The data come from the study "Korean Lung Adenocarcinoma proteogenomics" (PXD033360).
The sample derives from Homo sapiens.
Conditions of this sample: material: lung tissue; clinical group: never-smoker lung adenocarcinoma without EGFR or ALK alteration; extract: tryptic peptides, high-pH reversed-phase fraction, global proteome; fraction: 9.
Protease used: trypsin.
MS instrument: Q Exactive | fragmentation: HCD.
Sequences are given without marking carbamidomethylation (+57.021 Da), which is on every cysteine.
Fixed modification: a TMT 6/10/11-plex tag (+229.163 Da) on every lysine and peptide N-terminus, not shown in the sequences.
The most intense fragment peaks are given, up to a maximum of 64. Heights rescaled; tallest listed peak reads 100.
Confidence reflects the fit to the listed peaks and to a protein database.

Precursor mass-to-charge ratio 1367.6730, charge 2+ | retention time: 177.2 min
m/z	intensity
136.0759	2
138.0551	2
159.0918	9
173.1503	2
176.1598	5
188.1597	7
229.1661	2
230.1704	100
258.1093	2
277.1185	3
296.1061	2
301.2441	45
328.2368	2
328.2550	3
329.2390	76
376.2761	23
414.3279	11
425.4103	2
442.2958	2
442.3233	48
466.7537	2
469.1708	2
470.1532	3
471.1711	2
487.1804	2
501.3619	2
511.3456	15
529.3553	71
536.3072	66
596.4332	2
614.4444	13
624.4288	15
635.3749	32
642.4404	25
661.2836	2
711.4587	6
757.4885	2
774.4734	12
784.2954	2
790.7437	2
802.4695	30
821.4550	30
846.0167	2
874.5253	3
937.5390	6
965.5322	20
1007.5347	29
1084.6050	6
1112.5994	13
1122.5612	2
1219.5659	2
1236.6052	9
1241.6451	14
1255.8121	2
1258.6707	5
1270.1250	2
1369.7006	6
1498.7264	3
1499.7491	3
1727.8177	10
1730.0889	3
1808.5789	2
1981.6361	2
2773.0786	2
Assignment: VISICYFEQENDWWVCK (confidence 99%)
Intensity explained: 90% | Bond coverage: 16 of 16 | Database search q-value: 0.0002 | From protein: Actin-related protein 2/3 complex subunit 1B (ARPC1B, O15143) | Species: Homo sapiens | Neutral mass: 2733.331 Da | Residues whose order the peaks leave open: none
Fragment annotation: immonium Y 136.0759, immonium W 159.0918, cleaved tag 230.1704, int(EQ) 258.1093, int(FE) 277.1185, a1 301.2441, b1 329.2390, y1 376.2761, a2 414.3279, b2 442.3233, int(CYF) 471.1711, int(QEND) 487.1804, a3 501.3619, b3-H2O 511.3456, b3 529.3553, y2 536.3072, a4 614.4444, b4-H2O 624.4288, y3 635.3749, b4 642.4404, a5 774.4734, b5 802.4695, y4 821.4550, a6 937.5390, b6 965.5322, y5 1007.5347, a7 1084.6050, b7 1112.5994, y6 1122.5612, y7 1236.6052, b8 1241.6451, b9 1369.7006, b12 1727.8177